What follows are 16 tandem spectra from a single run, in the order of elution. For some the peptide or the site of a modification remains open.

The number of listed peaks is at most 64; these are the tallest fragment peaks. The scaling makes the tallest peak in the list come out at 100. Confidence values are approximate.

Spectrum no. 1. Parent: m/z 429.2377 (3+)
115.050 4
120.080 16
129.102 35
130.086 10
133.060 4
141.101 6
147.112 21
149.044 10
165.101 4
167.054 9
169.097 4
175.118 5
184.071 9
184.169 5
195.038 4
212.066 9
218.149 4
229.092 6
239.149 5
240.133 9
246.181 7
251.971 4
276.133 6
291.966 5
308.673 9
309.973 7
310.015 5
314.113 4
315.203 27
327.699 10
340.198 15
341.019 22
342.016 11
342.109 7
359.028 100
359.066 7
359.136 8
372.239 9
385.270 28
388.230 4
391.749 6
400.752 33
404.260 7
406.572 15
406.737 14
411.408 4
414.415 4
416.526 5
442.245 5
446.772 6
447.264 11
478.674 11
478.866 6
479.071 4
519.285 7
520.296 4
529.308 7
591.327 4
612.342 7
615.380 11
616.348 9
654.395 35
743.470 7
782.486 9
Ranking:
1. NNFQKPK(+114.04)PAK [99%]
PTMs: a diglycine remnant of ubiquitin on K7
Elemental formula: C57H92N18O16
Intensity explained: 30%
Annotated peaks: {"147.112": "y1", "218.149": "y2", "315.203": "y3", "654.395": "y5", "327.699": "y5++", "782.486": "y6", "391.749": "y6++", "529.308": "y8++", "229.092": "b2", "129.102": "y1-H2O", "130.086": "y1-NH3", "447.264": "y7-NH3++", "212.066": "b2-NH3", "359.136": "b3-NH3", "120.080": "F immonium"}

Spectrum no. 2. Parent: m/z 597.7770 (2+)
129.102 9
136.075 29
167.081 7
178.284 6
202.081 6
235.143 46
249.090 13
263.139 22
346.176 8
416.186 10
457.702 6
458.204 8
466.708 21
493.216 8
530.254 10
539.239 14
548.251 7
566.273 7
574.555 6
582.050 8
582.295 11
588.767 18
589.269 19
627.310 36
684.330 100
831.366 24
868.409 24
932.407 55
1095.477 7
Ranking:
1. VYTM(+15.99)GPPREE [99%]
PTMs: oxidation on M4
Elemental formula: C51H79N13O18S
Intensity explained: 86%
Annotated peaks: {"530.254": "y4", "627.310": "y5", "684.330": "y6", "831.366": "y7", "416.186": "y7++", "932.407": "y8", "466.708": "y8++", "1095.477": "y9", "263.139": "b2", "868.409": "y8-CH4SO", "457.702": "y8-H2O++", "539.239": "y9-H2O++", "346.176": "b3-H2O", "493.216": "b4-H2O", "235.143": "a2", "588.767": "precursor-H2O++", "589.269": "precursor-NH3++", "249.090": "internal TM(+15.99)", "136.075": "Y immonium"}

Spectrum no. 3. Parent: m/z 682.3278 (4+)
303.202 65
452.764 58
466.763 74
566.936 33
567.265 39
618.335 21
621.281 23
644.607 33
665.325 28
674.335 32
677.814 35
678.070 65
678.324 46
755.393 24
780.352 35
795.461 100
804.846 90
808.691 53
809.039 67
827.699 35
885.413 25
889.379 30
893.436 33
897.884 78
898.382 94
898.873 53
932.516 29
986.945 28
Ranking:
1. LRQFHLHWGSSD(-18.01)DHGSEHTVDGVK [10%]
2. LRQFHLHWGSSDD(-18.01)HGSEHTVDGVK [10%]
3. LRQFHLHWGS(-18.01)SDDHGSEHTVDGVK [5%]
4. LRQFHLHWGSS(-18.01)DDHGSEHTVDGVK [5%]
Annotated peaks, assuming the first: {"303.202": "y3", "618.335": "y6", "755.393": "y7", "804.846": "y16++", "897.884": "y17++", "644.607": "y18+++", "795.461": "b6", "932.516": "b7", "466.763": "b7++", "566.936": "b14+++", "808.691": "b21+++", "827.699": "b22+++", "889.379": "y17-NH3++", "677.814": "precursor-H2O++++", "678.070": "precursor-NH3++++", "678.324": "precursor-NH3++++ 13C", "898.382": "y17++ 13C"}

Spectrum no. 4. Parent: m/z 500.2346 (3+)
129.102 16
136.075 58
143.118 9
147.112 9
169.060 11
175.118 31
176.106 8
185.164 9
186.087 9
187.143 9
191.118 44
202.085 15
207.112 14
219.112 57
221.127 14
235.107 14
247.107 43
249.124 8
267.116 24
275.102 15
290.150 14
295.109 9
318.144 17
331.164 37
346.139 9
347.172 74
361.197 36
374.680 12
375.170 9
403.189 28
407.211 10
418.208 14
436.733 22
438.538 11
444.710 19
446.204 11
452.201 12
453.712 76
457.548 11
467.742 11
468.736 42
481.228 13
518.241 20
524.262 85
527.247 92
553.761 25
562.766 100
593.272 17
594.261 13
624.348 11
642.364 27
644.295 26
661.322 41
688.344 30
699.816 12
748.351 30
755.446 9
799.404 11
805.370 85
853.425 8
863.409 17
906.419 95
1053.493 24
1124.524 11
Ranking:
1. GAT(-18.01)YAFTGSHYWR [85%]
PTMs: dehydration on T3
Elemental formula: C71H91N19O18
Intensity explained: 76%
Organism: Mus musculus
Annotated peaks: {"175.118": "y1", "361.197": "y2", "524.262": "y3", "661.322": "y4", "331.164": "y4++", "748.351": "y5", "374.680": "y5++", "805.370": "y6", "403.189": "y6++", "906.419": "y7", "453.712": "y7++", "1053.493": "y8", "527.247": "y8++", "1124.524": "y9", "562.766": "y9++", "644.295": "y10++", "457.548": "y11+++", "481.228": "y12+++", "375.170": "b4", "446.204": "b5", "593.272": "b6", "444.710": "y7-H2O++", "518.241": "y8-H2O++", "553.761": "y9-H2O++", "347.172": "a4", "418.208": "a5", "191.118": "internal AF-CO", "207.112": "internal YA-CO", "219.112": "internal AF", "221.127": "internal FT-CO", "235.107": "internal YA", "247.107": "internal T(-18.01)Y", "249.124": "internal FT", "318.144": "internal AT(-18.01)Y", "136.075": "Y immonium"}

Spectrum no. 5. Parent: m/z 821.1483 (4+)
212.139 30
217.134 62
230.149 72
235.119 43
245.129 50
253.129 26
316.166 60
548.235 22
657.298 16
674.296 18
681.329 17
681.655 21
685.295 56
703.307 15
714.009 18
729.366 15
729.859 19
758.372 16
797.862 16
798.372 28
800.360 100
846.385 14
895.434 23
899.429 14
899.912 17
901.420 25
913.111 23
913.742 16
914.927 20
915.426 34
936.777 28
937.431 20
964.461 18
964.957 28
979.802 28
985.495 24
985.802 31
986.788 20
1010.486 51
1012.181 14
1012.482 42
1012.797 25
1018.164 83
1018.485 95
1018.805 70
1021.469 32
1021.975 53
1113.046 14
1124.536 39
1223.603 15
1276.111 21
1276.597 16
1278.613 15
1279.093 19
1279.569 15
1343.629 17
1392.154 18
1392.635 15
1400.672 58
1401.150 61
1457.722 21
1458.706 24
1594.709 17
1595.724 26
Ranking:
1. TKPFAWGDGNHTLFHNPHVNPLPTGYEHP picked at isotope +1 [65%]
2. TKPFAWGDGN(+0.98)HTLFHNPHVNPLPTGYEHP [15%]
3. TKPFAWGDGNHTLFHN(+0.98)PHVNPLPTGYEHP [5%]
Organism: Mus musculus
Annotated peaks, assuming the first: {"253.129": "y2", "703.307": "y6", "800.360": "y7", "1010.486": "y9", "1124.536": "y10", "1223.603": "y11", "1457.722": "y13", "729.366": "y13++", "230.149": "b2", "235.119": "y2-H2O", "685.295": "y6-H2O", "895.434": "y8-H2O", "1343.629": "y12-NH3", "846.385": "y15-NH3++", "212.139": "b2-H2O", "316.166": "internal PFA", "548.235": "internal PTGYE", "674.296": "internal PFAWGD"}

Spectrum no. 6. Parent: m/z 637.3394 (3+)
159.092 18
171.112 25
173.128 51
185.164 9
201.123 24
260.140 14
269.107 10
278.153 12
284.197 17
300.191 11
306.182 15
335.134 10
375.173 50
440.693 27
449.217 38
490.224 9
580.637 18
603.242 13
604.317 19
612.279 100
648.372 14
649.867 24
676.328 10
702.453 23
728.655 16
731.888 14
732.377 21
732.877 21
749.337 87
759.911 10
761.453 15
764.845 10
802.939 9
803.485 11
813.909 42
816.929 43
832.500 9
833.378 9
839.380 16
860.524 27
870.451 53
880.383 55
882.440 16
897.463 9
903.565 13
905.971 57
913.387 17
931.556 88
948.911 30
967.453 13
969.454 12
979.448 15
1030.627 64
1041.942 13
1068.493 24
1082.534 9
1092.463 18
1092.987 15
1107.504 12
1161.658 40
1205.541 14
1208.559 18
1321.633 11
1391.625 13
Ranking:
1. VAIYK(+14.02)LTGAVMHYGNMK [90%]
PTMs: methylation on K5
Elemental formula: C87H140N22O22S2
Intensity explained: 71%
Organism: Mus musculus
Annotated peaks: {"278.153": "y2", "449.217": "y4", "612.279": "y5", "749.337": "y6", "375.173": "y6++", "880.383": "y7", "440.693": "y7++", "979.448": "y8", "490.224": "y8++", "1107.504": "y10", "1208.559": "y11", "1321.633": "y12", "732.377": "y13++", "813.909": "y14++", "870.451": "y15++", "580.637": "y15+++", "905.971": "y16++", "604.317": "y16+++", "171.112": "b2", "284.197": "b3", "702.453": "b6", "860.524": "b8", "931.556": "b9", "1030.627": "b10", "1161.658": "b11", "649.867": "b12++", "759.911": "b14++", "816.929": "b15++", "260.140": "y2-H2O", "897.463": "y16-NH3++", "903.565": "a9", "269.107": "internal MH", "306.182": "internal YK(+14.02)", "335.134": "internal YGN", "732.877": "y13++ 13C"}

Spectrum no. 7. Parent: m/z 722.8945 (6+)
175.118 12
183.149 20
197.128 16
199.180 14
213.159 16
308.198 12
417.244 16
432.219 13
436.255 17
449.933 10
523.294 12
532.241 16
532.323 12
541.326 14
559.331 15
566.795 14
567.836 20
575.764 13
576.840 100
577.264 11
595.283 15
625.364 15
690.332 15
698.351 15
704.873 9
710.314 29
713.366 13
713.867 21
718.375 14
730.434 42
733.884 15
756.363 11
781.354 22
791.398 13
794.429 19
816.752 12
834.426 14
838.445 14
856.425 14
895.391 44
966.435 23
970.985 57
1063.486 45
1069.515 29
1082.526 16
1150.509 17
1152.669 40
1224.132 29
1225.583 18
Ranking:
1. SKRPIPISTTAPPIQSPLPVIPHQK(+114.04)VVANSPANADYQER picked at isotope +1 [90%]
PTMs: a diglycine remnant of ubiquitin on K25
Elemental formula: C192H312N56O58
Intensity explained: 63%
Annotated peaks: {"175.118": "y1", "432.219": "y3", "595.283": "y4", "710.314": "y5", "781.354": "y6", "895.391": "y7", "966.435": "y8", "1063.486": "y9", "532.241": "y9++", "1150.509": "y10", "575.764": "y10++", "1069.515": "y18++", "1224.132": "y21++", "541.326": "b10++", "1152.669": "b11", "576.840": "b11++", "625.364": "b12++", "417.244": "b12+++", "730.434": "b14++", "577.264": "y4-H2O", "532.323": "b10-H2O++", "567.836": "b11-H2O++", "197.128": "internal PV", "213.159": "internal VI", "308.198": "internal PIP", "436.255": "internal PPIQ"}

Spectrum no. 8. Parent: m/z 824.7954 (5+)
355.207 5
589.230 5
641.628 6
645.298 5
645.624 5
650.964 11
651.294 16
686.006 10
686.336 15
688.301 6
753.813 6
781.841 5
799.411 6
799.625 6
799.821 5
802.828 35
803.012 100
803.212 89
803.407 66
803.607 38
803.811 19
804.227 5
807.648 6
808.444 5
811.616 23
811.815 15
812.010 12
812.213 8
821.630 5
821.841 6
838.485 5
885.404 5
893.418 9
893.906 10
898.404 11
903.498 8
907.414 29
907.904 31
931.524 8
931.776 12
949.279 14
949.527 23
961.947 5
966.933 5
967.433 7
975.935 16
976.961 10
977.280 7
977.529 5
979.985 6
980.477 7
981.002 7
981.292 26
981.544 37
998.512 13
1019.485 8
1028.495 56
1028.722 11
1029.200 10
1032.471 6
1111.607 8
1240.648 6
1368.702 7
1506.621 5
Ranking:
1. ESEKENYLSEHC(+57.02)PPLHIPGSMSEVQELC(+57.02)K(+114.04)QLHAK picked at isotope +1 [90%]
PTMs: carbamidomethylation on C12, carbamidomethylation on C28 and a diglycine remnant of ubiquitin on K29
Elemental formula: C175H276N50O59S3
Intensity explained: 26%
Organism: Mus musculus
Annotated peaks: {"355.207": "y3", "838.485": "y6", "998.512": "y7", "1111.607": "y8", "1240.648": "y9", "1368.702": "y10", "979.985": "y16++", "1028.495": "y17++", "686.006": "y17+++", "1506.621": "b12", "753.813": "b12++", "907.414": "b15++", "975.935": "b16++", "650.964": "b16+++", "1032.471": "b17++", "1019.485": "y17-H2O++", "898.404": "b15-H2O++", "966.933": "b16-H2O++", "967.433": "b16-NH3++", "589.230": "internal PGSMSE", "651.294": "b16+++ 13C", "686.336": "y17+++ 13C"}

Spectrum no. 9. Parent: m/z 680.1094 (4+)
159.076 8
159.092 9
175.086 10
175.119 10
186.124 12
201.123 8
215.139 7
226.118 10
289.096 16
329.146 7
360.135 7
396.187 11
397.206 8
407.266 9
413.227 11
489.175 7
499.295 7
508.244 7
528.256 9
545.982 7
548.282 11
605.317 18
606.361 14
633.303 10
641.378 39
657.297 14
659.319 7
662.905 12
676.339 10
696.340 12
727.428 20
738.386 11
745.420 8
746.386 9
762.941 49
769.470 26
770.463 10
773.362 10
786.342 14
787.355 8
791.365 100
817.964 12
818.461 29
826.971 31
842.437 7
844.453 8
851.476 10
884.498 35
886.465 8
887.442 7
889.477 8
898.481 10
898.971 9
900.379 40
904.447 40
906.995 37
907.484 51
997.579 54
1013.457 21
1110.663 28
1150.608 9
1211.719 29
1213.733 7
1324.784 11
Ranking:
1. ASNKFGADIC(+57.02)QAELTIIDKPHFIK picked at isotope +1 [99%]
PTMs: carbamidomethylation on C10
Elemental formula: C122H194N32O36S
Intensity explained: 63%
Organism: Mus musculus
Annotated peaks: {"407.266": "y3", "641.378": "y5", "769.470": "y6", "884.498": "y7", "997.579": "y8", "499.295": "y8++", "1110.663": "y9", "1211.719": "y10", "606.361": "y10++", "1324.784": "y11", "662.905": "y11++", "727.428": "y12++", "762.941": "y13++", "826.971": "y14++", "906.995": "y15++", "159.076": "b2", "548.282": "b5", "676.339": "b7", "791.365": "b8", "396.187": "b8++", "904.447": "b9", "817.964": "y14-H2O++", "818.461": "y14-NH3++", "898.481": "y15-NH3++", "659.319": "b7-NH3", "773.362": "b8-H2O", "215.139": "internal LT", "289.096": "internal C(+57.02)Q", "329.146": "internal QAE", "360.135": "internal C(+57.02)QA", "489.175": "internal C(+57.02)QAE"}

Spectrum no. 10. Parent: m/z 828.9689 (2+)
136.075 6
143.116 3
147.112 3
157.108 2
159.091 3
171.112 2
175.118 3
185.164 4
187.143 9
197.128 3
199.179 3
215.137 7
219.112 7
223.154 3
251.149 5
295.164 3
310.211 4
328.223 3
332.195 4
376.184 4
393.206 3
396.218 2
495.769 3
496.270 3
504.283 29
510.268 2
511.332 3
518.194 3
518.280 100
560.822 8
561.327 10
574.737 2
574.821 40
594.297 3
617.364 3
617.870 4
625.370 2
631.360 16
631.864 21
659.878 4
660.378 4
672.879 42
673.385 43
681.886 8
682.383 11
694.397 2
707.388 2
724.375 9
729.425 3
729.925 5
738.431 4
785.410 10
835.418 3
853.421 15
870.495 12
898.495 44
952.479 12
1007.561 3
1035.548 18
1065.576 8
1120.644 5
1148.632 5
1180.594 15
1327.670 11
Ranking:
1. RQLLNC(+57.02)LHIITLY [99%]
PTMs: carbamidomethylation on C6
Elemental formula: C75H125N21O19S
Intensity explained: 69%
Annotated peaks: {"295.164": "y2", "396.218": "y3", "511.332": "b4", "625.370": "b5", "785.410": "b6", "393.206": "b6++", "898.495": "b7", "1035.548": "b8", "518.280": "b8++", "1148.632": "b9", "574.821": "b9++", "631.360": "b10++", "681.886": "b11++", "738.431": "b12++", "672.879": "b11-H2O++", "673.385": "b11-NH3++", "729.425": "b12-H2O++", "729.925": "b12-NH3++", "870.495": "a7", "1120.644": "a9", "187.143": "internal IT-CO", "197.128": "internal IT-H2O", "215.137": "internal IT", "223.154": "internal LH-CO", "251.149": "internal LH", "310.211": "internal IIT-H2O", "328.223": "internal IIT", "136.075": "Y immonium", "631.864": "b10++ 13C", "682.383": "b11++ 13C"}

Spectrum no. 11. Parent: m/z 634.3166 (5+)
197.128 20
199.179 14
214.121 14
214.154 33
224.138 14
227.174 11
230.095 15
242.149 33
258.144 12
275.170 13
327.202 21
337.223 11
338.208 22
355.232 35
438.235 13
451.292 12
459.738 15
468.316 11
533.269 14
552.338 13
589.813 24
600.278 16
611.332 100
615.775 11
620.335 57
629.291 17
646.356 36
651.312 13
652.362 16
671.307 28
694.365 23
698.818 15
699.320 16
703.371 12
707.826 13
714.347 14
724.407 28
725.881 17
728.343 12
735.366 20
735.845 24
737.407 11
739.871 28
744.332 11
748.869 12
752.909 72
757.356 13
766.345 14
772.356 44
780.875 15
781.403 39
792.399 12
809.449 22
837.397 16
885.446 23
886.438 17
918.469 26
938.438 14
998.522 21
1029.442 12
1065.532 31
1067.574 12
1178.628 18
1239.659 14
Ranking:
1. QLLLTADDRVNPC(+57.02)IGGVILFHETLYEK, carrying an iron(III) ion in place of three protons (+52.911 Da) at an undetermined site [40%]
Annotated peaks: {"938.438": "y24+++", "242.149": "b2", "355.232": "b3", "468.316": "b4", "1239.659": "b11", "620.335": "b11++", "748.869": "b13++", "258.144": "y2-H2O", "224.138": "b2-H2O", "337.223": "b3-H2O", "338.208": "b3-NH3", "451.292": "b4-NH3", "552.338": "b5-NH3", "611.332": "b11-H2O++", "739.871": "b13-H2O++", "214.154": "a2", "327.202": "internal IGGV"}

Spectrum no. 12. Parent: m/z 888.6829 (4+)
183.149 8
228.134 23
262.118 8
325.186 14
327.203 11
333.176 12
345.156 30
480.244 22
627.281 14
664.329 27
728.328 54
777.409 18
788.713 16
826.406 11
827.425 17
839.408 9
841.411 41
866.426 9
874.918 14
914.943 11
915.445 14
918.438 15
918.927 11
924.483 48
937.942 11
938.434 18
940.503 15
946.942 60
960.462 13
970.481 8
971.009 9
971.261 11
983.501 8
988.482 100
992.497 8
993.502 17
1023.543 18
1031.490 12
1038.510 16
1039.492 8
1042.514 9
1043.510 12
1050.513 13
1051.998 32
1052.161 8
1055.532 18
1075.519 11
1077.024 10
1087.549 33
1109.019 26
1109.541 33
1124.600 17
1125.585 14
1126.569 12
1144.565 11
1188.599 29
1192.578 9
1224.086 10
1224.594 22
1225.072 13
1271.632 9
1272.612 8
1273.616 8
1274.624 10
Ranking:
1. LNVKNEELDAMM(+31.99)KEASGPINFTVFLTM(+15.99)FGEK [55%]
2. LNVKNEELDAM(+31.99)MKEASGPINFTVFLTM(+15.99)FGEK [35%]
Annotated peaks, assuming the first: {"333.176": "y3", "480.244": "y4", "627.281": "y5", "728.328": "y6", "841.411": "y7", "988.482": "y8", "1087.549": "y9", "1188.599": "y10", "228.134": "b2", "327.203": "b3", "827.425": "b7", "940.503": "b8", "1055.532": "b9", "1126.569": "b10", "874.918": "b15++", "918.438": "b16++", "946.942": "b17++", "1051.998": "b19++", "1109.019": "b20++", "788.713": "b21+++", "664.329": "y6-CH4SO", "777.409": "y7-CH4SO", "924.483": "y8-CH4SO", "970.481": "y8-H2O", "1124.600": "y10-CH4SO", "1038.510": "b9-NH3", "1109.541": "b10-NH3", "937.942": "b17-H2O++", "938.434": "b17-NH3++", "1224.086": "b22-H2O++", "1273.616": "b23-H2O++", "262.118": "internal NF", "325.186": "internal PIN", "1224.594": "b22-H2O++ 13C"}

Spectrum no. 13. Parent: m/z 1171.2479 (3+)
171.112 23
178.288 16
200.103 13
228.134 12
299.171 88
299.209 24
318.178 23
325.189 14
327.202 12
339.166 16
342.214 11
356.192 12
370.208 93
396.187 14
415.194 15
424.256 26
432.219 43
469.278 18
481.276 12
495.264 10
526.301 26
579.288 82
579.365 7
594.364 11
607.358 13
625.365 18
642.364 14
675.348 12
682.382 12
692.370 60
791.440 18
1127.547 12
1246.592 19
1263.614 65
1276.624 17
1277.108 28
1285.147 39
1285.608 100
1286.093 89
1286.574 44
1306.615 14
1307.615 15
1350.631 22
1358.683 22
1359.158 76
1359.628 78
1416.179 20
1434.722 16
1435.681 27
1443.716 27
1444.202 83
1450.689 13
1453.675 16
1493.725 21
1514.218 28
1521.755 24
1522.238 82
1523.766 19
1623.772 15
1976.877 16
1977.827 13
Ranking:
1. GLQAVGVGIFPNLGLVN(+0.98)HDC(+57.02)WPNC(+57.02)TVIFNNGK [45%]
2. GLQAVGVGIFPN(+0.98)LGLVNHDC(+57.02)WPNC(+57.02)TVIFNNGK [40%]
Organism: Mus musculus
Annotated peaks, assuming the first: {"318.178": "y3", "432.219": "y4", "579.288": "y5", "692.370": "y6", "791.440": "y7", "1263.614": "y11", "1285.608": "y22++", "1359.158": "y23++", "1444.202": "y25++", "1493.725": "y26++", "1522.238": "y27++", "171.112": "b2", "299.171": "b3", "370.208": "b4", "469.278": "b5", "526.301": "b6", "625.365": "b7", "682.382": "b8", "415.194": "y4-NH3", "675.348": "y6-NH3", "1246.592": "y11-NH3", "1277.108": "y22-NH3++", "1350.631": "y23-NH3++", "1435.681": "y25-NH3++", "607.358": "b7-H2O", "342.214": "a4", "200.103": "internal QA", "228.134": "internal NL", "325.189": "internal PNL", "327.202": "internal AVGV", "356.192": "internal QAVG", "594.364": "internal PNLGLV"}

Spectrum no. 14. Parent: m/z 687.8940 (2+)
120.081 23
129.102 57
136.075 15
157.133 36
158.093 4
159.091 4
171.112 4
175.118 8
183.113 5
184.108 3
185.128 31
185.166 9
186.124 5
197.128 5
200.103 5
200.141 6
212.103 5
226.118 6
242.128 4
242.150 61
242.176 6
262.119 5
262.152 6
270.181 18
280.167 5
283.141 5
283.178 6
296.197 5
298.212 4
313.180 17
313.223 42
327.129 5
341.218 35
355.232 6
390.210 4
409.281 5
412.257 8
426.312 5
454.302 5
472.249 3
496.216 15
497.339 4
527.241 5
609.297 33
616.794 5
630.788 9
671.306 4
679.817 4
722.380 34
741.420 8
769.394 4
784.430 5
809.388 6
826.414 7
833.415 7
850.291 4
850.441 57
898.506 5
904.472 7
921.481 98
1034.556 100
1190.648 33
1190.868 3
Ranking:
1. ALGVLSQLIW(+31.99)SR [80%]
Annotated peaks: {"175.118": "y1", "262.152": "y2", "921.481": "y7", "1034.556": "y8", "1190.648": "y10", "185.128": "b2", "242.150": "b3", "341.218": "b4", "454.302": "b5", "158.093": "y1-NH3", "157.133": "a2", "313.223": "a4", "171.112": "internal LG", "270.181": "internal LGV", "355.232": "internal QLI", "159.091": "W immonium"}

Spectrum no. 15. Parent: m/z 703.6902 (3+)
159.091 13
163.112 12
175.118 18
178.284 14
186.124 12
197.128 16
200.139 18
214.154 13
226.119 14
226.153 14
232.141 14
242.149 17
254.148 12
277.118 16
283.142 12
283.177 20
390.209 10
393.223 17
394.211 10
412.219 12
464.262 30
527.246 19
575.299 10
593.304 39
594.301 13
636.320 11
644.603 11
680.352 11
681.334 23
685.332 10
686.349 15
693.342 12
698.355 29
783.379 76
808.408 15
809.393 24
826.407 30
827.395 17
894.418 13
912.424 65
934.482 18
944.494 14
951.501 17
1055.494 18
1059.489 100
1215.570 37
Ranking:
1. QIVWNGPVGVFEW(+3.99)EAFAR [90%]
PTMs: oxidation to kynurenine on W13
Elemental formula: C100H141N25O26
Intensity explained: 61%
Organism: Mus musculus
Annotated peaks: {"175.118": "y1", "393.223": "y3", "464.262": "y4", "593.304": "y5", "783.379": "y6", "912.424": "y7", "1059.489": "y8", "1215.570": "y10", "242.149": "b2", "698.355": "b6", "951.501": "b9", "575.299": "y5-H2O", "894.418": "y7-H2O", "680.352": "b6-H2O", "681.334": "b6-NH3", "934.482": "b9-NH3", "214.154": "a2", "197.128": "internal PV", "254.148": "internal GPV", "277.118": "internal FE", "159.091": "W immonium"}

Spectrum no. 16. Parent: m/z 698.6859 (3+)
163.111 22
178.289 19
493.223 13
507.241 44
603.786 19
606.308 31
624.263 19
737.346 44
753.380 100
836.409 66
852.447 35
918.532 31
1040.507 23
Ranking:
1. C(+39.99)VLHMLVFGTTVFVSGSEK [70%]
Annotated peaks: {"507.241": "y5", "606.308": "y6", "753.380": "y7", "852.447": "y8", "493.223": "b4", "624.263": "b5", "737.346": "b6", "836.409": "b7", "1040.507": "b9"}

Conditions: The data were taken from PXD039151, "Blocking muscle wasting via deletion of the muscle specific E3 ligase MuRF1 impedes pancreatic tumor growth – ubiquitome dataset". The sample was sourced from Mus musculus. The study asks whether the muscle-specific E3 ubiquitin ligase MuRF1 is required for muscle wasting caused by pancreatic cancer. Wild-type and MuRF1 knockout mice received orthotopic KPC pancreatic tumor cells or saline (sham), and tibialis anterior muscles were collected over tumor progression. This dataset covers the ubiquitinome, measured on pooled muscle samples per group. Conditions of this sample: material: tibialis anterior muscle (pooled); extract: diGly (K-ε-GG) ubiquitin remnant peptide enrichment. Peptides were produced with trypsin as the protease. Measured on Orbitrap Fusion Lumos (HCD).